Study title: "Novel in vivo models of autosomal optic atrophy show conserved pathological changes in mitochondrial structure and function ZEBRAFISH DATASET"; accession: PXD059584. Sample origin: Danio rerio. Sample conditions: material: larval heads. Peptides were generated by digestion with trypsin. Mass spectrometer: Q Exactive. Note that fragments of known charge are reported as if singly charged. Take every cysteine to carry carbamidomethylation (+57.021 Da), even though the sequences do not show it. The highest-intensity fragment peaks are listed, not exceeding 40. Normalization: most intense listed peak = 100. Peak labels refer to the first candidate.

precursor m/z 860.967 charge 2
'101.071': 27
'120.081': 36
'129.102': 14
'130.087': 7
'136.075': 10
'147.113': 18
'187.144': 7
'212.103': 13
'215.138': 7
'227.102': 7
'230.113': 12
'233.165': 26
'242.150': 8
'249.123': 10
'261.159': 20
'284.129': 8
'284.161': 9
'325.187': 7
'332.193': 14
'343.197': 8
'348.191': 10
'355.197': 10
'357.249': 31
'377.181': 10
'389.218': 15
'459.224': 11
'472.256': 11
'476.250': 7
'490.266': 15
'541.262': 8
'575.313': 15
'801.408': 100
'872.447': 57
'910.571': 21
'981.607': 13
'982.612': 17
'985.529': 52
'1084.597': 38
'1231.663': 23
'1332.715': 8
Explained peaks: y1 at 147.11 | y3 at 332.19 | y6 at 575.31 | y8 at 801.41 | y9 at 872.45 | y10 at 985.53 | y11 at 1084.60 | y12 at 1231.66 | y13 at 1332.72 | b2 at 261.16 | b3 at 389.22 | b4 at 490.27 | y1-H2O at 129.10 | y1-NH3 at 130.09 | b4-H2O at 472.26 | a2 at 233.17 | QT-H2O internal at 212.10 | PE internal at 227.10 | QT internal at 230.11 | LQ internal at 242.15 | TF internal at 249.12 | LQT-H2O internal at 325.19 | LQT internal at 343.20 | TFV internal at 348.19 | QTF internal at 377.18 | QTFV internal at 476.25 | PEGSVA internal at 541.26 | imm Q at 101.07 | imm F at 120.08
Best hit: FLQTFVLAPEGSVANK
Reliability: 99%
Mods: none
Matched intensity: 80%
Cleavages seen: 10 of 15
Source protein: Ras GTPase-activating protein-binding protein 2 isoform X1 (g3bp2a, A0AC58J3I1)
Taxon: Danio rerio